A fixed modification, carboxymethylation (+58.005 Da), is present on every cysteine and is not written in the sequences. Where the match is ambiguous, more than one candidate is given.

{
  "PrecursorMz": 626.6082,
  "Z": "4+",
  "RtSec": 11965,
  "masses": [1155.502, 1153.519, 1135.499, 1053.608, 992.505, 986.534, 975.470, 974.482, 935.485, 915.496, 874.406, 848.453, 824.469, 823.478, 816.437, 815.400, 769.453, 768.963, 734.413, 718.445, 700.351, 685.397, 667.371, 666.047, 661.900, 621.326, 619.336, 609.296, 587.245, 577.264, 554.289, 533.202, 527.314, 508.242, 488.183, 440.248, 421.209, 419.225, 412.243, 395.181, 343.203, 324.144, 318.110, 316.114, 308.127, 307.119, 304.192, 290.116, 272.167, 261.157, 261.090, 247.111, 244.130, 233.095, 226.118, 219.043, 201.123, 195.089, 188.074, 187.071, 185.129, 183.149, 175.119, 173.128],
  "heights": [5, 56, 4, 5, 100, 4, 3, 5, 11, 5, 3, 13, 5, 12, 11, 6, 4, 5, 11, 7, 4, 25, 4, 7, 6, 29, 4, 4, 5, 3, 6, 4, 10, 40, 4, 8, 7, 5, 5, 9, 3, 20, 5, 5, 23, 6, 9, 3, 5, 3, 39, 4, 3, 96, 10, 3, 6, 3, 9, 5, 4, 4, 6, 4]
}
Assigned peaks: b2+ = 324.144 | y10++ = 527.314 | b3+ = 395.181 | y19+++ = 666.047 | y14++ = 718.445 | y1+ = 175.119 | y13++ = 661.900 | y15++ = 768.963 | y2+ = 272.167 | y10+ = 1053.608 | b12-H2O++ = 667.371
Sequence: WHAIPPQHTLGLVPGSSIALRPR
Posterior probability: 0.90
Other contenders: nothing close
PTMs: none
Formula: C115H183N35O28
Mass error: +2.6 ppm
Share of listed intensity explained: 11%
Cleavages seen: 9 of 22
Protein's organism: Callithrix jacchus

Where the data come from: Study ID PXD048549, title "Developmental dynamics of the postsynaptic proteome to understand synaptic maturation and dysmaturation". Organisms in this study: Callithrix jacchus and Mus musculus. Digest: trypsin. Which instrument and fragmentation? Q Exactive HF-X and HCD.